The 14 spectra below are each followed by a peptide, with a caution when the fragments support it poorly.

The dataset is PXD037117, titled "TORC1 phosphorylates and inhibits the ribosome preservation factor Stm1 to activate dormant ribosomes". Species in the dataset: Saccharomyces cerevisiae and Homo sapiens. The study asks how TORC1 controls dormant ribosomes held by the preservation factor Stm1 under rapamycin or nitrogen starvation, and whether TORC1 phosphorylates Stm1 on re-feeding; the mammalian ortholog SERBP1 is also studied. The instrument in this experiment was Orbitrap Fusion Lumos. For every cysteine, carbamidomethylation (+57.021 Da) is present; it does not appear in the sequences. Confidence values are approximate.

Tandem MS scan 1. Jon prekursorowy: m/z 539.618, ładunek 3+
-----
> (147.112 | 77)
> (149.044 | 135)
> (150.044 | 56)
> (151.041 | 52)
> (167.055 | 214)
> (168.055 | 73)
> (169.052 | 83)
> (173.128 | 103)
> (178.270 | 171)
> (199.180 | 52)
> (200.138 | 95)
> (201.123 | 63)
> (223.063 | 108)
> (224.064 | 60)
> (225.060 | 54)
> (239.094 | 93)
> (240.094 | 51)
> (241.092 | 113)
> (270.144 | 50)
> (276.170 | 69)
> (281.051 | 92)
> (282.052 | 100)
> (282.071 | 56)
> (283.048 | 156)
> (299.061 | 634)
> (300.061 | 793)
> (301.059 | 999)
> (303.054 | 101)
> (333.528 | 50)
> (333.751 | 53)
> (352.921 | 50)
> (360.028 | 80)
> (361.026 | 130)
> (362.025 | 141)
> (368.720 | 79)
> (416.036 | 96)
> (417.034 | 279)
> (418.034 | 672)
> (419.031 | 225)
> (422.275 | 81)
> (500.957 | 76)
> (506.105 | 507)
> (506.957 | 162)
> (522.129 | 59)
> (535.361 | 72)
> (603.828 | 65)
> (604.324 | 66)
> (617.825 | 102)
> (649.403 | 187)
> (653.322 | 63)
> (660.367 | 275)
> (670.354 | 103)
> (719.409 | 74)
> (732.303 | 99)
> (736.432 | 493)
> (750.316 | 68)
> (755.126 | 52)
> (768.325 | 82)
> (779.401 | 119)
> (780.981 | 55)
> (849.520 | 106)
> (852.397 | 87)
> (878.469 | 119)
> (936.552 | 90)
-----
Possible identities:
#1 AKLS(+79.97)NSSLSNLFKK [0.75]
#2 AKLSNS(+79.97)SLSNLFKK [0.20]
The site of the modification is ambiguous.
Explained peaks (first sequence): {"736.43": "y6", "660.37": "y12-H3PO4 2+", "649.40": "y5", "506.96": "precursor-H3PO4 3+", "849.52": "y7", "670.35": "b7-H3PO4", "200.14": "b2", "936.55": "y8", "768.33": "b7", "422.28": "y3", "368.72": "y6 2+", "147.11": "y1", "719.41": "y6-NH3", "535.36": "y4", "750.32": "b7-H2O", "604.32": "y11-H3PO4 2+ isotope", "603.83": "y11-H3PO4 2+"}

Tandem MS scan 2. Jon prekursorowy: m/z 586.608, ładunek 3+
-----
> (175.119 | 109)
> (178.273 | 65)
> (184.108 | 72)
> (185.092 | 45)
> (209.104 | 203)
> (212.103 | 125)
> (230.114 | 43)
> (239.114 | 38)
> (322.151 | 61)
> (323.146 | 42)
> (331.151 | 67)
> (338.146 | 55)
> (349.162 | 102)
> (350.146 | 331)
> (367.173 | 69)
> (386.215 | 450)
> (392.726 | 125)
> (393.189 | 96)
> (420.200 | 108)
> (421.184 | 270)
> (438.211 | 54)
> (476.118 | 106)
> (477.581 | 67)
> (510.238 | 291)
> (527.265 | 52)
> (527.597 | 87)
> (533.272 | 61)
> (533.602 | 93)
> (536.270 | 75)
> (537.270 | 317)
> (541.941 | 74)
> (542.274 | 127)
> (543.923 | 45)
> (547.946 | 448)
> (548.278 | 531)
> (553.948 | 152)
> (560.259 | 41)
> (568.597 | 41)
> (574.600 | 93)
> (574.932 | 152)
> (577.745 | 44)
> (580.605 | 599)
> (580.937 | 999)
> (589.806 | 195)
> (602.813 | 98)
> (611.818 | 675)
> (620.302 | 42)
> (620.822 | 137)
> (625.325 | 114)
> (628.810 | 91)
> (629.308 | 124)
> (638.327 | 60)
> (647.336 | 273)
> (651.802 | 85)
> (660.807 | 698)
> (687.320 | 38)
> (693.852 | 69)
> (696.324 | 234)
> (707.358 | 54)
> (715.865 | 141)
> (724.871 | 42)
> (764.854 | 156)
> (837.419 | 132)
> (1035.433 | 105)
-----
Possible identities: unidentified

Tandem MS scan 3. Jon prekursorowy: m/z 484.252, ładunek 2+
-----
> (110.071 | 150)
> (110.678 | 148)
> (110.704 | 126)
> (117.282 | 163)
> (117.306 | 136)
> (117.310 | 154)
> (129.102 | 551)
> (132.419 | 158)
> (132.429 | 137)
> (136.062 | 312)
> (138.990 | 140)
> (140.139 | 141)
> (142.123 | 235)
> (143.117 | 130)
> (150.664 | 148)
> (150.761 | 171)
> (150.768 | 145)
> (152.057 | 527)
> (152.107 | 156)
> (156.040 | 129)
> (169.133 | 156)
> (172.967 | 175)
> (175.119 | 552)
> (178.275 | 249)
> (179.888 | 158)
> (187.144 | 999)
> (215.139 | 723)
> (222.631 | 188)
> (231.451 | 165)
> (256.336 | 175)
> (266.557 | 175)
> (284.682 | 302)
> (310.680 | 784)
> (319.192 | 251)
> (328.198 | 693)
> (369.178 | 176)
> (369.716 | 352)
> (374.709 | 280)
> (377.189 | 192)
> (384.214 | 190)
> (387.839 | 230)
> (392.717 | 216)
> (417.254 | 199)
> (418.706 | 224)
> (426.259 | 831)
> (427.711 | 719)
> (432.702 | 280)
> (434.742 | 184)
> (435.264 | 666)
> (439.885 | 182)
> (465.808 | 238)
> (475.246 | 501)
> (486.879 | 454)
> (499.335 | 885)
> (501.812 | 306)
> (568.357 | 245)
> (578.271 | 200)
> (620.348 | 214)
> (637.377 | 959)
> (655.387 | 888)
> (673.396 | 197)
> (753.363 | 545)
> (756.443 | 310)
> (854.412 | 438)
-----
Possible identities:
#1 LTSS(+79.97)PVKR [0.99]
Explained peaks: {"187.14": "a2", "655.39": "y6-H3PO4", "499.34": "y4", "215.14": "b2", "427.71": "y7 2+", "328.20": "y6-H3PO4 2+", "435.26": "precursor-H3PO4 2+", "175.12": "y1", "753.36": "y6", "475.25": "precursor-H2O 2+", "854.41": "y7", "756.44": "y7-H3PO4", "284.68": "y5-H3PO4 2+", "568.36": "y5-H3PO4", "418.71": "y7-H2O 2+", "377.19": "y6 2+"}

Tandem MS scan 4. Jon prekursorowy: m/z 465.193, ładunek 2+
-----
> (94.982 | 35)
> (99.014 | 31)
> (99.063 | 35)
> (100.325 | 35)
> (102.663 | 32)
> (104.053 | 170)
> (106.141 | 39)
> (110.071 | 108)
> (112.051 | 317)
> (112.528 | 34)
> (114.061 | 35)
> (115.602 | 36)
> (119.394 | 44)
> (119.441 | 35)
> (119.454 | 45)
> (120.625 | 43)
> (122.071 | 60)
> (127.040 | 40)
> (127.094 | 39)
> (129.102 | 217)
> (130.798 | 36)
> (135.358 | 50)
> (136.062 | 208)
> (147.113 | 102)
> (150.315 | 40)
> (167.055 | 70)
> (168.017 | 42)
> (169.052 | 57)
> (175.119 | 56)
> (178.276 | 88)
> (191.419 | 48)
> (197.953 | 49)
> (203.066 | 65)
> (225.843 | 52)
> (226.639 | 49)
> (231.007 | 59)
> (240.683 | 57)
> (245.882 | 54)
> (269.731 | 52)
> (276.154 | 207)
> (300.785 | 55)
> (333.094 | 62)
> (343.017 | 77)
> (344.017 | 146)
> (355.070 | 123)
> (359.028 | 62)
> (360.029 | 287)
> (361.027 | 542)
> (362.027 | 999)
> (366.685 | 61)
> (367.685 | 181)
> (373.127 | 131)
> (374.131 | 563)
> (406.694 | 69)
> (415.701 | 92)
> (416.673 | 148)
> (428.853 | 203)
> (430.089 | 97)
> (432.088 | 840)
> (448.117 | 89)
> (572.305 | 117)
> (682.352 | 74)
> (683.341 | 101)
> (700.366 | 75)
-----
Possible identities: unknown

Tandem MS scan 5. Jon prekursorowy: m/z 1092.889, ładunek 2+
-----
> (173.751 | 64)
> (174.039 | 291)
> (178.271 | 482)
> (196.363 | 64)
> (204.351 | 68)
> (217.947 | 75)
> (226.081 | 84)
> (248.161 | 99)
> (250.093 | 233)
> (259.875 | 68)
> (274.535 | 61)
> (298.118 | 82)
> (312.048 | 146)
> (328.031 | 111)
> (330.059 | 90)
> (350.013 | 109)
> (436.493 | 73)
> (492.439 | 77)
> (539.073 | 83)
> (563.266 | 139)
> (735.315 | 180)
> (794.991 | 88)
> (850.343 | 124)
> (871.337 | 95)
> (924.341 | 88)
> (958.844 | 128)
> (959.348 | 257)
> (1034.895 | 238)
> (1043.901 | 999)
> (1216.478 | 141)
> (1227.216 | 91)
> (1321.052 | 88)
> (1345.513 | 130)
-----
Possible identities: unassigned

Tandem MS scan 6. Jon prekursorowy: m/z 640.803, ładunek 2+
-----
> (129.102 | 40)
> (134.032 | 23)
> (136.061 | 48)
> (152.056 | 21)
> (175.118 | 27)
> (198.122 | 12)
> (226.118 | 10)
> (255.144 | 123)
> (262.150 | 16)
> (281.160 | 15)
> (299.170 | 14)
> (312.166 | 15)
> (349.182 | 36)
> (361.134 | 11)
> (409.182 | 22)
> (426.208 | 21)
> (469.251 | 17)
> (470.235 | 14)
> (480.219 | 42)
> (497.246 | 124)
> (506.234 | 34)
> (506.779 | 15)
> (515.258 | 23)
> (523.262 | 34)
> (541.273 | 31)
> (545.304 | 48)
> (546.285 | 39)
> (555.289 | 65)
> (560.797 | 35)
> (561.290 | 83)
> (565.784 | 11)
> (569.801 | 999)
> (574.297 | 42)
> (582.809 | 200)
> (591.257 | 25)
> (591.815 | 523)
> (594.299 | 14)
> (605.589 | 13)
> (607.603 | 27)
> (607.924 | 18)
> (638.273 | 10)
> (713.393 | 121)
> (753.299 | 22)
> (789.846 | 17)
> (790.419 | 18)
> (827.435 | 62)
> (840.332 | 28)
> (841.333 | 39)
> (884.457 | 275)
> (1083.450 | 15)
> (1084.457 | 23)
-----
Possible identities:
#1 T(+79.97)SKGNAPPVSSR [0.55]
#2 TS(+79.97)KGNAPPVSSR [0.40]
The site of the modification is ambiguous.
Explained peaks (first sequence): {"591.82": "precursor-H3PO4 2+", "884.46": "y9", "713.39": "y7", "827.44": "y8", "545.30": "y5", "349.18": "y3", "541.27": "b6-H3PO4", "175.12": "y1", "262.15": "y2", "506.78": "y10 2+", "470.24": "b5-H3PO4", "299.17": "b3-H3PO4"}

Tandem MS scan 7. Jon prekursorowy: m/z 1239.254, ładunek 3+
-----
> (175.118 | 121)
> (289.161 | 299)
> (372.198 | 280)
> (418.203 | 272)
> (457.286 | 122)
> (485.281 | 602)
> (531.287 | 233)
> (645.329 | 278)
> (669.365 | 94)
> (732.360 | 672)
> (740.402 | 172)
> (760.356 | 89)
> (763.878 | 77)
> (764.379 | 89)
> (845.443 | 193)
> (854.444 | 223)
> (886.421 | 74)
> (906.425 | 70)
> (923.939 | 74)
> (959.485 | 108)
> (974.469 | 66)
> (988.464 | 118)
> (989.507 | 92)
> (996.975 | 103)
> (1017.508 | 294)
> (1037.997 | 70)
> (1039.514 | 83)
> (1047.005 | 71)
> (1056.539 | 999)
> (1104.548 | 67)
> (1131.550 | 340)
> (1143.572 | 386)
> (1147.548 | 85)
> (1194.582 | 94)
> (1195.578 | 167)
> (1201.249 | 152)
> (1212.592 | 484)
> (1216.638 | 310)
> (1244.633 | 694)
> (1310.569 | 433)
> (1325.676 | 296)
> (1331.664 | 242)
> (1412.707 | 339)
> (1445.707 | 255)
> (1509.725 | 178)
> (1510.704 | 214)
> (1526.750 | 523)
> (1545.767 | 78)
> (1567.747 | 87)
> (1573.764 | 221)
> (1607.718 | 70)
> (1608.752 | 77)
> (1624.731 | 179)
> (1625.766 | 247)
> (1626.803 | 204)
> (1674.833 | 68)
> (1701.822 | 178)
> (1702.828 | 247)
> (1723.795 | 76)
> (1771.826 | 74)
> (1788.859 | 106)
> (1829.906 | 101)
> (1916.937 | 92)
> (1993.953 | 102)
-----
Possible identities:
#1 TNRIPSANYNISNQQSGFVNSISS(+79.97)PNLSNLENR [0.50]
#2 TNRIPSANYNISNQQSGFVNSIS(+79.97)SPNLSNLENR [0.45]
The site of the modification is ambiguous.
Explained peaks (first sequence): {"1056.54": "y9", "1244.63": "b11", "732.36": "y6", "485.28": "b4", "1526.75": "y14-H3PO4", "1212.59": "y11-H3PO4", "1310.57": "y11", "1131.55": "b10", "1412.71": "y13-H3PO4", "1216.64": "a11", "289.16": "y2", "1325.68": "y12-H3PO4", "1017.51": "b9", "372.20": "b3", "645.33": "y5", "418.20": "y3", "1445.71": "b13", "1702.83": "b15 isotope", "1331.66": "b12", "531.29": "y4", "854.44": "b8", "1573.76": "b14", "845.44": "y7", "1624.73": "y14", "1701.82": "b15", "740.40": "b7", "457.29": "a4", "175.12": "y1", "988.46": "b18-NH3 2+", "959.49": "y8", "1788.86": "b16", "996.98": "b18 2+", "1829.91": "y17-H3PO4", "669.37": "b6", "1194.58": "b22-H2O 2+", "989.51": "a9", "1916.94": "y18-H3PO4", "764.38": "y14-H3PO4 2+ isotope", "1039.51": "y9-NH3", "1545.77": "a14", "763.88": "y14-H3PO4 2+", "1723.80": "y15", "1771.83": "b16-NH3", "886.42": "b16-NH3 2+", "1038.00": "b19-NH3 2+"}

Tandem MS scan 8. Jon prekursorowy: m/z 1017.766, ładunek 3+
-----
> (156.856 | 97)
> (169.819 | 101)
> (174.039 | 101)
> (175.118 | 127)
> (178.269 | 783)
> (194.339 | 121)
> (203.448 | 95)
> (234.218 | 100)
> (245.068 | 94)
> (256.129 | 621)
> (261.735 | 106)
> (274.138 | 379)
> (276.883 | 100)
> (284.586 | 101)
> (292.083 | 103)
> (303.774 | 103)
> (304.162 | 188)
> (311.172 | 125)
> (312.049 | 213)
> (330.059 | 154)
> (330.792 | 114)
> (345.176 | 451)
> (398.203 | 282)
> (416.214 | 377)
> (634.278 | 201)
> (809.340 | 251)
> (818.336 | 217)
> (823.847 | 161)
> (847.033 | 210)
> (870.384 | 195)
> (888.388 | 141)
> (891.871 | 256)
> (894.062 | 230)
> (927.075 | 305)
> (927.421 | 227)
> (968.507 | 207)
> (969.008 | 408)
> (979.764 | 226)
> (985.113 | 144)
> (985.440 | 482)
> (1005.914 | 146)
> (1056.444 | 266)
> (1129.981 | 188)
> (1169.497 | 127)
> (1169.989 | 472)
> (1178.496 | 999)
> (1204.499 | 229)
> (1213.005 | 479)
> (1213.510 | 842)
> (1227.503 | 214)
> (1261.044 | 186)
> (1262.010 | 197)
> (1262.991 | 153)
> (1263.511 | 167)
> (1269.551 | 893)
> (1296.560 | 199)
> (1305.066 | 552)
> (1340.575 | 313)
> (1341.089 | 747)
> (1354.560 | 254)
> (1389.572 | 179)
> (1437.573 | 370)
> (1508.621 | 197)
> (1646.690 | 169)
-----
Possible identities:
#1 SSVAALS(+79.97)PFTNNHHASSGQNNSENSEER [0.99]
Explained peaks: {"1178.50": "y21 2+", "1269.55": "b12", "1213.51": "y22-H3PO4 2+ isotope", "1341.09": "y25-H3PO4 2+ isotope", "256.13": "b3-H2O", "1305.07": "y24-H3PO4 2+", "985.44": "precursor-H3PO4 3+ isotope", "1213.01": "y22-H3PO4 2+", "1169.99": "y21-NH3 2+", "345.18": "b4", "274.14": "b3", "416.21": "b5", "1437.57": "y13", "1340.58": "y25-H3PO4 2+", "398.20": "b5-H2O", "1056.44": "y19 2+", "891.87": "y16 2+", "634.28": "y5", "1262.01": "y22 2+", "1508.62": "y14", "304.16": "y2", "1129.98": "y20 2+", "1261.04": "b25-H3PO4 2+", "1389.57": "y25 2+", "1263.51": "y11", "1005.91": "y18 2+", "985.11": "precursor-H3PO4 3+", "1169.50": "y21-H2O 2+", "175.12": "y1"}

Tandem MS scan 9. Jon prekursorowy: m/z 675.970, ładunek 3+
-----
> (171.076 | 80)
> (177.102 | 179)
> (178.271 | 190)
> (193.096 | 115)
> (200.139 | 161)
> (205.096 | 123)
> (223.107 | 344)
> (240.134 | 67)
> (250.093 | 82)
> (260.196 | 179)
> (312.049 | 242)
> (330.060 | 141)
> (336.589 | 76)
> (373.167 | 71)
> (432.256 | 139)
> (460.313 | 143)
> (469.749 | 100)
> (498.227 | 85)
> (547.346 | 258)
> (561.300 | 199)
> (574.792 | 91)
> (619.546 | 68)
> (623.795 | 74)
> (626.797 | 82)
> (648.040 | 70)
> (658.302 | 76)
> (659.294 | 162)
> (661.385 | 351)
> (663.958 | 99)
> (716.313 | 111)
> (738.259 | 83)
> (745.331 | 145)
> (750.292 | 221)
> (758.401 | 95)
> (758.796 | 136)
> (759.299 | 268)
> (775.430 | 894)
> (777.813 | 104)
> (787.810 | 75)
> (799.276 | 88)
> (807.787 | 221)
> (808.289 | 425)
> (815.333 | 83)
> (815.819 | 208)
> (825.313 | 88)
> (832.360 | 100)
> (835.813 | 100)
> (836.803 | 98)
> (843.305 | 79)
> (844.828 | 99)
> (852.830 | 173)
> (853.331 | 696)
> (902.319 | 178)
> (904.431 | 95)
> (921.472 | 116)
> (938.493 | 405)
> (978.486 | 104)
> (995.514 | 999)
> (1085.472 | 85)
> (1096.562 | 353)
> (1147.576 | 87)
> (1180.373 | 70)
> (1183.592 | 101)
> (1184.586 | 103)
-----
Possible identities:
#1 AKS(+79.97)QTCSSTGYNNSSILK [0.80]
#2 AKSQT(+79.97)CSSTGYNNSSILK [0.15]
The site of the modification is ambiguous.
Explained peaks (first sequence): {"995.51": "y9", "775.43": "y7", "938.49": "y8", "1096.56": "y10", "661.39": "y6", "547.35": "y5", "260.20": "y2", "200.14": "b2", "745.33": "b7-H3PO4", "460.31": "y4", "921.47": "y8-NH3", "978.49": "y9-NH3", "1184.59": "y11 isotope", "1183.59": "y11", "832.36": "b8-H3PO4", "469.75": "y8 2+", "758.40": "y7-NH3", "738.26": "b6-H2O", "843.31": "b7", "658.30": "b6-H3PO4", "373.17": "b7-H3PO4 2+"}

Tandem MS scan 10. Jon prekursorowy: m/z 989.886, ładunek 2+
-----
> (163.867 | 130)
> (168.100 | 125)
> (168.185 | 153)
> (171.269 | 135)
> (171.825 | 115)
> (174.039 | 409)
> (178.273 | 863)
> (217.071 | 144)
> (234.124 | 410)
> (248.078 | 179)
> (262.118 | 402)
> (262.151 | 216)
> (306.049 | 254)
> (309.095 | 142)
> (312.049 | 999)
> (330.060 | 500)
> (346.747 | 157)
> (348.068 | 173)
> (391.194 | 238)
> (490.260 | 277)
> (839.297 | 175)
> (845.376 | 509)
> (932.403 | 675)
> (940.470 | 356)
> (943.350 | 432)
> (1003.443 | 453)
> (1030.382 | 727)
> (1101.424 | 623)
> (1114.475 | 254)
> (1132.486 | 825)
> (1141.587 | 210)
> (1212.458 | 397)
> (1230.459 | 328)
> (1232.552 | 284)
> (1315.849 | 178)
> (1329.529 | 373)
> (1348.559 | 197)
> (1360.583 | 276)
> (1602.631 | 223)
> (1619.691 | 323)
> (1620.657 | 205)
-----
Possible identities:
#1 NFDGSEVEASGNS(+79.97)DVESR [0.99]
Explained peaks: {"1132.49": "y11-H3PO4", "1030.38": "y9", "932.40": "y9-H3PO4", "1101.42": "y10", "845.38": "y8-H3PO4", "1003.44": "y10-H3PO4", "943.35": "y8", "234.12": "a2", "262.12": "b2", "1212.46": "y11-H2O", "1329.53": "y12", "1230.46": "y11", "490.26": "y4", "1360.58": "y13-H3PO4", "391.19": "y3", "1602.63": "y15", "262.15": "y2"}

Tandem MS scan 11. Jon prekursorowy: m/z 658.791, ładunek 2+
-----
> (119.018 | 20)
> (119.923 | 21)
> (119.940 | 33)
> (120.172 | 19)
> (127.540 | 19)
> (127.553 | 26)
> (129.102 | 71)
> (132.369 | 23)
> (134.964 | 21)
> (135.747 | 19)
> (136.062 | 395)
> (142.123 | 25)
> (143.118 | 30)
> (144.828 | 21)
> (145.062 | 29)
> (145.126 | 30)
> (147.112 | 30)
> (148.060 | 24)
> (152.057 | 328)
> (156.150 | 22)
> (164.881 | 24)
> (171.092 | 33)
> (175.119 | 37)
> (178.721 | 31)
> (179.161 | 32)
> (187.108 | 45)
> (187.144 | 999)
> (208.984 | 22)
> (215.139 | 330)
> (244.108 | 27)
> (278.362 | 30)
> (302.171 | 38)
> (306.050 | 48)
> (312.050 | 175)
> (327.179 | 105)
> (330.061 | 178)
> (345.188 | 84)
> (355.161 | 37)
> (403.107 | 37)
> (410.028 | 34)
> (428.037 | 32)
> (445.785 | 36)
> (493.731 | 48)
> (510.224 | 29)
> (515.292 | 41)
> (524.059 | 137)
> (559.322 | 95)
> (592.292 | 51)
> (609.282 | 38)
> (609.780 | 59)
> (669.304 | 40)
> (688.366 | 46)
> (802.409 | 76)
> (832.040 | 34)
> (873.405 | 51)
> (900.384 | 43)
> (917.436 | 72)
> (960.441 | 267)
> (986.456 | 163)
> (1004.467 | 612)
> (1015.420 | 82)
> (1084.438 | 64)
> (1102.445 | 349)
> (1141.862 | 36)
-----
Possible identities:
#1 TLSDNETITS(+79.97)R [0.65]
#2 TLSDNETIT(+79.97)SR [0.30]
#3 TLSDNET(+79.97)ITSR [0.05]
The site of the modification is ambiguous.
Explained peaks (first sequence): {"187.14": "a2", "1004.47": "y9-H3PO4", "1102.45": "y9", "215.14": "b2", "559.32": "y5-H3PO4", "345.19": "y3-H3PO4", "1015.42": "y8", "802.41": "y7-H3PO4", "917.44": "y8-H3PO4", "1084.44": "y9-H2O", "688.37": "y6-H3PO4", "900.38": "y7", "302.17": "b3", "175.12": "y1"}

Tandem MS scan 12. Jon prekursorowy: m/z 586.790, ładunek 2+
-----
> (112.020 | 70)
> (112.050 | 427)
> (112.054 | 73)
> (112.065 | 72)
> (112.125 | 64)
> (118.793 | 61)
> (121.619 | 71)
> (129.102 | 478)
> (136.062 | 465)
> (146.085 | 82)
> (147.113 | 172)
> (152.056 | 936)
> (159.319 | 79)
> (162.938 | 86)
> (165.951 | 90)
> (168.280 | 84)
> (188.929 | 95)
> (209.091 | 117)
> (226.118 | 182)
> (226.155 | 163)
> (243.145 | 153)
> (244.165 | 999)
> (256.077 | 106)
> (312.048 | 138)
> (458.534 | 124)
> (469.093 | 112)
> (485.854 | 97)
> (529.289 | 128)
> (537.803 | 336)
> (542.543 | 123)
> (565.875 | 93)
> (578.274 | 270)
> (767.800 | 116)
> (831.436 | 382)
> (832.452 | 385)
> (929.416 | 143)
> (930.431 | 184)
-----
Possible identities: no reliable match

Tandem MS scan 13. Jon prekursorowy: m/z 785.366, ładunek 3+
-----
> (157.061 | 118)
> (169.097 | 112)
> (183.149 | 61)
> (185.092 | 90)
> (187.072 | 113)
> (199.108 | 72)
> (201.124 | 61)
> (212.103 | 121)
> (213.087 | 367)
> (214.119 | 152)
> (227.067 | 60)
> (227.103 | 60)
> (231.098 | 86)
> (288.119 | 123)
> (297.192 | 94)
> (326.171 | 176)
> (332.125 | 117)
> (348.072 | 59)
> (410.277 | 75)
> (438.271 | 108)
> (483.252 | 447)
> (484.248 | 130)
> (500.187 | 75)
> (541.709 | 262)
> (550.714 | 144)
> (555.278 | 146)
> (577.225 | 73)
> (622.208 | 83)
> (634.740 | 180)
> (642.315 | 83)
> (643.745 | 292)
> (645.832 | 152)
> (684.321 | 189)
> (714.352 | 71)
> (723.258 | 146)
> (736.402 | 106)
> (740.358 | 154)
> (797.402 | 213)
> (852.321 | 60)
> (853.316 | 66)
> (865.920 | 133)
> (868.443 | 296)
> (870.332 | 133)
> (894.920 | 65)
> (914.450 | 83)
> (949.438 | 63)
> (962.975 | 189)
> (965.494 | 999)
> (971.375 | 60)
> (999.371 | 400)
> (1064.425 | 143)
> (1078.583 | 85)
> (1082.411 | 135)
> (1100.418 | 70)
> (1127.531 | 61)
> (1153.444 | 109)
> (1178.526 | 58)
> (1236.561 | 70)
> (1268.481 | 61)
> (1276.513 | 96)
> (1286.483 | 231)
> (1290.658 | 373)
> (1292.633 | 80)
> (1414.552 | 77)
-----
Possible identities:
#1 VNLSENT(+79.97)PEPDLPALEASYSK [0.65]
#2 VNLS(+79.97)ENTPEPDLPALEASYSK [0.30]
The site of the modification is ambiguous.
Explained peaks (first sequence): {"965.49": "y9", "483.25": "y9 2+", "1290.66": "y12", "868.44": "y8", "797.40": "y7", "684.32": "y6", "326.17": "int(PDL)", "740.36": "b7-H3PO4", "214.12": "b2", "645.83": "y12 2+", "555.28": "y5", "1064.43": "b9", "288.12": "int(EAS)", "1276.51": "b11", "1078.58": "y10", "199.11": "y3 2+", "1178.53": "b11-H3PO4"}

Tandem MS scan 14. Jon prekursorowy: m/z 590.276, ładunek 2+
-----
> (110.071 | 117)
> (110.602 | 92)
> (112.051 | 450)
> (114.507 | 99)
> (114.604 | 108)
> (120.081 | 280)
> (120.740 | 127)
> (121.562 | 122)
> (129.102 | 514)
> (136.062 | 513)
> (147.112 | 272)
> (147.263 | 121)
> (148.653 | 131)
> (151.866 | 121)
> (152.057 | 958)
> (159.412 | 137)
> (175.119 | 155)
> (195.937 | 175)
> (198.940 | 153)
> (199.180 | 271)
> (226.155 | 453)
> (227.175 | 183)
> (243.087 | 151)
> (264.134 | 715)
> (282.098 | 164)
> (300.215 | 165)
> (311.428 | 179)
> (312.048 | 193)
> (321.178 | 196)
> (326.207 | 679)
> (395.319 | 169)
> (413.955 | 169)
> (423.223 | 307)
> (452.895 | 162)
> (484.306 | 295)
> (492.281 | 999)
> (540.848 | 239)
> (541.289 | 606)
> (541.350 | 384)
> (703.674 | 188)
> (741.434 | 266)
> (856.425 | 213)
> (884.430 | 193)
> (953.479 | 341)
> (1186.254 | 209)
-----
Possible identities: not identified